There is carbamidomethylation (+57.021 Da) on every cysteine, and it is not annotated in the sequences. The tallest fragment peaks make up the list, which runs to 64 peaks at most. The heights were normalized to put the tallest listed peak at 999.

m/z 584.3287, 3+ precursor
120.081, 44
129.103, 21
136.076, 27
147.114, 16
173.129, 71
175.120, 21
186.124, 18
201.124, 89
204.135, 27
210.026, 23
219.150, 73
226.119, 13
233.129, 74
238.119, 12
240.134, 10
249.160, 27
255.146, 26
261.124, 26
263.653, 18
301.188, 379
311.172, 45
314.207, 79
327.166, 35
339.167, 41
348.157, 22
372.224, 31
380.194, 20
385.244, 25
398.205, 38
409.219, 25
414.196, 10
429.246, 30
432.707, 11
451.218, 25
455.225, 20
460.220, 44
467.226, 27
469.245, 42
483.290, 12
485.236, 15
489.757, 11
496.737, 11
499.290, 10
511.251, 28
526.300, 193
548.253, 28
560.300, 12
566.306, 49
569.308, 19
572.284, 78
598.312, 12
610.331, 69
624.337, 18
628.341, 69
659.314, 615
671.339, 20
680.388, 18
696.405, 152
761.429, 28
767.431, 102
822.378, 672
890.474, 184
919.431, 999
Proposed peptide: SLLASVSPSAAALGPGAPGK (firm)
PTMs: none
Chemical formula: C77H131N21O25
Calculated monoisotopic mass: 1749.9625 Da
Mass error: +1.0 ppm
Explained intensity: 25%
Bonds covered: 10 of 19
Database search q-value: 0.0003
Measured neutral mass: 1749.964 Da
Order taken from the database: S1-L2, S5-A12, L13-G14
Ion assignments:
* 129.10 = y1-H2O
* 147.11 = y1
* 173.13 = a2
* 186.12 = y2-H2O
* 201.12 = b2
* 204.14 = y2
* 226.12 = int. PGA
* 263.65 = y6++
* 301.19 = y3
* 314.21 = b3
* 327.17 = int. PSAA
* 372.22 = y4
* 380.19 = int. PGAPG
* 385.24 = b4
* 398.21 = int. PSAAA
* 429.25 = y5
* 526.30 = y6
* 696.41 = y8

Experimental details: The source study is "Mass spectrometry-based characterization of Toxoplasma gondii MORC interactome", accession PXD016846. Species in the dataset: Toxoplasma gondii RH and Toxoplasma gondii PRU. The study asks which proteins bind the Toxoplasma gondii MORC protein, a transcriptional repressor of sexual commitment. HA-Flag-tagged MORC was affinity purified from tachyzoites of two strains (RH and Pru, both lacking ku80), and the co-purified proteins were separated by gel and identified by tandem mass spectrometry. Peptides were produced with trypsin as the protease.